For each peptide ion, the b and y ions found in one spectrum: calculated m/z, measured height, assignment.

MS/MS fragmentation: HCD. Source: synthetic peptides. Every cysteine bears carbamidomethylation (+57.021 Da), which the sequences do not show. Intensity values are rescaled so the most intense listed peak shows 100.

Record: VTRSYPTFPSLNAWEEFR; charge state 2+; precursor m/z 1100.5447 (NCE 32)
175.119,50.63 <y1>; 201.123,6.87 <b2>; 322.187,100.00 <y2>; 357.224,30.83 <b3>; 444.257,17.75 <b4>;
451.230,34.38 <y3>; 580.273,5.34 <y4>; 607.320,32.69 <b5>; 624.804,4.03 <y10^2+>; 625.332,4.26 <b11^2+>;
698.338,5.45 <y11^2+>; 704.373,2.47 <b6>; 717.872,7.08 <b13^2+>; 766.352,8.05 <y5>; 797.388,7.22 <y13^2+>;
805.420,12.27 <b7>; 837.389,10.80 <y6>; 878.920,2.99 <y14^2+>; 951.432,9.82 <y7>; 952.489,38.53 <b8>;
1000.487,11.46 <y16^2+>; 1051.010,4.08 <y17^2+>; 1064.516,7.86 <y8>; 1136.573,6.16 <b10>; 1151.548,7.51 <y9>;
1248.601,66.41 <y10>; 1363.700,8.78 <b12>; 1395.669,15.14 <y11>; 1434.738,11.15 <b13>; 1496.717,6.43 <y12>;
1593.770,68.31 <y13>; 1620.817,7.18 <b14>; 1749.859,15.64 <b15>; 1756.833,10.05 <y14>; 1843.865,13.75 <y15>;
1878.902,28.30 <b16>

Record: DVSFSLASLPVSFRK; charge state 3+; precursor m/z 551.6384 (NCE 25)
147.113,0.54 <y1>; 215.103,25.76 <b2>; 302.135,6.26 <b3>; 303.214,0.29 <y2>; 367.221,4.23 <y6^2+>;
423.763,0.59 <y7^2+>; 449.203,0.52 <b4>; 450.282,0.34 <y3>; 467.279,2.00 <y8^2+>; 502.798,6.12 <y9^2+>;
536.235,0.66 <b5>; 537.314,1.22 <y4>; 559.340,6.39 <y10^2+>; 602.856,23.67 <y11^2+>; 636.383,0.53 <y5>;
649.319,0.21 <b6>; 676.390,16.41 <y12^2+>; 719.906,100.00 <y13^2+>; 733.436,12.30 <y6>; 807.388,0.17 <b8>;
846.520,1.11 <y7>; 933.552,2.55 <y8>; 1004.589,1.59 <y9>; 1117.673,0.26 <y10>; 1204.705,0.28 <y11>

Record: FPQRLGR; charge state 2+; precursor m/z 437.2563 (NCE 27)
175.119,62.21 <y1>; 232.140,8.58 <y2>; 245.128,9.83 <b2>; 315.196,13.55 <y5^2+>; 345.224,17.08 <y3>;
363.722,100.00 <y6^2+>; 501.326,6.79 <y4>; 529.288,12.71 <b4>; 629.384,12.87 <y5>; 699.394,25.27 <b6>

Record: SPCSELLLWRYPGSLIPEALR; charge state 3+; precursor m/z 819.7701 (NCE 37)
175.119,51.51 <y1>; 185.092,47.05 <b2>; 345.123,42.63 <b3>; 359.240,40.41 <y3>; 585.336,73.14 <y5>;
779.430,57.28 <y13^2+>; 835.972,55.47 <y14^2+>; 892.515,79.59 <y15^2+>; 949.057,56.54 <y16^2+>; 1013.578,23.63 <y17^2+>;
1052.610,70.51 <y10>; 1057.094,100.00 <y18^2+>; 1137.109,93.16 <y19^2+>; 1215.673,28.59 <y11>

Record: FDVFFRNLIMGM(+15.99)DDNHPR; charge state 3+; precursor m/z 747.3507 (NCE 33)
175.119,25.15 <y1>; 205.119,2.39 <y3^2+>; 262.140,5.73 <y4^2+>; 263.103,79.30 <b2>; 272.172,100.00 <y2>;
319.654,3.07 <y5^2+>; 362.171,25.85 <b3>; 377.167,4.75 <y6^2+>; 409.231,10.78 <y3>; 450.685,12.65 <y7^2+>;
463.730,18.24 <b7^2+>; 479.196,22.66 <y8^2+>; 520.272,15.73 <b8^2+>; 523.274,51.90 <y4>; 544.716,23.12 <y9^2+>;
638.300,39.97 <y5>; 642.334,3.44 <b10^2+>; 753.327,44.90 <y6>; 792.872,4.57 <y13^2+>; 812.409,5.81 <b6>;
866.406,27.71 <y14^2+>; 900.363,8.53 <y7>; 926.452,58.01 <b7>; 939.941,40.16 <y15^2+>; 989.475,20.09 <y16^2+>;
1039.536,89.16 <b8>; 1046.988,17.44 <y17^2+>; 1088.425,58.64 <y9>; 1152.620,45.12 <b9>; 1201.509,4.20 <y10>;
1283.661,11.79 <b10>; 1340.682,4.74 <b11>

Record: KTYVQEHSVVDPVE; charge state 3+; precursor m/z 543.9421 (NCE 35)
148.060,77.20 <y1>; 230.150,3.92 <b2>; 247.129,2.47 <y2>; 344.182,2.08 <y3>; 375.195,1.00 <b6^2+>;
393.213,1.59 <b3>; 443.725,9.86 <b7^2+>; 487.241,37.82 <b8^2+>; 492.282,2.94 <b4>; 536.775,26.07 <b9^2+>;
586.309,19.98 <b10^2+>; 643.822,100.00 <b11^2+>; 692.349,8.55 <b12^2+>; 741.883,0.98 <b13^2+>; 749.383,3.37 <b6>;
886.442,4.35 <b7>; 973.474,4.24 <b8>; 1072.542,3.52 <b9>; 1171.611,2.59 <b10>; 1286.638,3.92 <b11>

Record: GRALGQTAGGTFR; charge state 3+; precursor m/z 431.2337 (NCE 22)
175.119,0.96 <y1>; 228.140,0.35 <b5^2+>; 240.632,0.29 <y4^2+>; 285.167,0.38 <b3>; 292.169,4.24 <b6^2+>;
304.661,5.71 <y6^2+>; 322.187,1.90 <y2>; 342.693,9.70 <b7^2+>; 378.212,4.01 <b8^2+>; 398.251,3.39 <b4>;
406.722,1.25 <b9^2+>; 423.235,3.43 <y3>; 455.272,5.06 <b5>; 480.257,14.81 <y4>; 537.278,100.00 <y5>;
583.331,19.84 <b6>; 608.315,25.49 <y6>; 684.379,14.78 <b7>; 709.363,11.00 <y7>; 755.416,1.36 <b8>

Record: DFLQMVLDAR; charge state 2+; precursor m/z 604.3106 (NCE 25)
175.119,3.96 <y1>; 246.156,26.10 <y2>; 263.103,83.25 <b2>; 287.171,0.97 <y5^2+>; 352.692,0.35 <y6^2+>;
361.183,20.40 <y3>; 376.187,31.86 <b3>; 416.721,8.63 <y7^2+>; 473.263,21.86 <y8^2+>; 474.267,37.74 <y4>;
504.245,17.27 <b4>; 546.797,1.11 <y9^2+>; 573.336,51.95 <y5>; 635.286,14.20 <b5>; 704.376,100.00 <y6>;
734.354,9.26 <b6>; 832.435,82.57 <y7>; 847.438,2.74 <b7>; 945.519,25.85 <y8>

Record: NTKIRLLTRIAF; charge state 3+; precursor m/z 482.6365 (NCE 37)
166.086,21.83 <y1>; 216.098,4.04 <b2>; 237.123,6.39 <y2>; 307.193,2.40 <b5^2+>; 495.316,11.66 <y8^2+>;
506.309,2.62 <y4>; 548.851,1.53 <b9^2+>; 551.858,71.97 <y9^2+>; 607.356,20.18 <y5>; 615.906,100.00 <y10^2+>;
640.912,1.57 <b11^2+>; 666.430,68.99 <y11^2+>; 720.440,8.24 <y6>; 833.524,10.64 <y7>

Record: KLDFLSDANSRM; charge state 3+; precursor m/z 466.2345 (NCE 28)
150.058,5.80 <y1>; 197.099,0.39 <y3^2+>; 242.186,3.69 <b2>; 254.121,3.31 <y4^2+>; 289.639,6.49 <y5^2+>;
306.159,3.93 <y2>; 309.186,3.80 <b5^2+>; 347.153,2.95 <y6^2+>; 352.703,5.98 <b6^2+>; 357.213,11.53 <b3>;
390.669,5.47 <y7^2+>; 393.191,44.90 <y3>; 410.216,1.84 <b7^2+>; 445.735,0.77 <b8^2+>; 504.282,84.42 <b4>;
507.234,100.00 <y4>; 578.271,51.07 <y5>; 617.366,42.26 <b5>; 624.323,2.42 <b11^2+>; 693.298,37.55 <y6>;
704.398,8.40 <b6>; 780.331,30.96 <y7>; 819.425,39.48 <b7>; 890.462,4.96 <b8>

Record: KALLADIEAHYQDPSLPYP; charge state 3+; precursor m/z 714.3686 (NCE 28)
116.071,100.00 <y1>; 200.139,4.00 <b2>; 279.134,19.17 <y2>; 376.187,36.94 <y3>; 426.307,7.84 <b4>;
612.372,7.84 <b6>; 677.362,12.65 <b12^2+>; 734.875,43.16 <b13^2+>; 783.402,13.55 <b14^2+>; 826.918,50.44 <b15^2+>;
854.498,6.05 <b8>; 883.460,96.19 <b16^2+>; 931.986,9.88 <b17^2+>; 1013.518,18.25 <b18^2+>; 1225.658,4.63 <b11>

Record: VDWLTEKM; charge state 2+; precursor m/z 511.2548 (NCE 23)
150.058,19.84 <y1>; 215.103,65.82 <b2>; 278.153,12.04 <y2>; 401.182,41.26 <b3>; 404.207,43.04 <y6^2+>;
407.196,11.15 <y3>; 436.729,6.61 <b7^2+>; 461.721,2.06 <y7^2+>; 508.244,76.71 <y4>; 514.266,17.61 <b4>;
615.314,5.77 <b5>; 621.328,46.12 <y5>; 744.356,9.82 <b6>; 807.407,100.00 <y6>; 872.451,8.25 <b7>;
922.434,48.97 <y7>

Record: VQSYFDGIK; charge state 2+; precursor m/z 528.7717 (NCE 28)
147.113,2.80 <y1>; 228.134,30.64 <b2>; 260.197,0.47 <y2>; 315.166,3.41 <b3>; 317.218,8.67 <y3>;
371.692,1.18 <y6^2+>; 415.208,0.34 <y7^2+>; 432.245,4.29 <y4>; 479.237,6.07 <y8^2+>; 579.314,7.36 <y5>;
742.377,8.52 <y6>; 829.409,100.00 <y7>; 957.468,7.35 <y8>

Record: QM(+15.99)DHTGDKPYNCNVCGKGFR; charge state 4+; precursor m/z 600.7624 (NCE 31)
175.119,13.70 <y1>; 254.156,2.93 <y4^2+>; 276.101,3.64 <b2>; 282.666,5.79 <y5^2+>; 322.187,3.06 <y2>;
362.682,24.55 <y6^2+>; 379.209,48.66 <y3>; 412.216,12.43 <y7^2+>; 469.237,5.36 <y8^2+>; 491.224,80.52 <y12^3+>;
507.304,6.79 <y4>; 533.922,27.17 <y13^3+>; 549.253,20.25 <y9^2+>; 564.325,57.62 <y5>; 572.264,3.66 <y14^3+>;
591.272,18.63 <y15^3+>; 606.274,39.77 <y10^2+>; 624.954,27.00 <y16^3+>; 670.641,11.24 <y17^3+>; 687.806,31.27 <y11^2+>;
708.983,15.86 <y18^3+>; 724.356,74.17 <y6>; 736.332,100.00 <y12^2+>; 757.995,7.16 <y19^3+>; 800.380,9.08 <y13^2+>;
823.424,13.84 <y7>; 886.404,6.41 <y15^2+>; 929.378,5.97 <b8>; 937.467,9.66 <y8>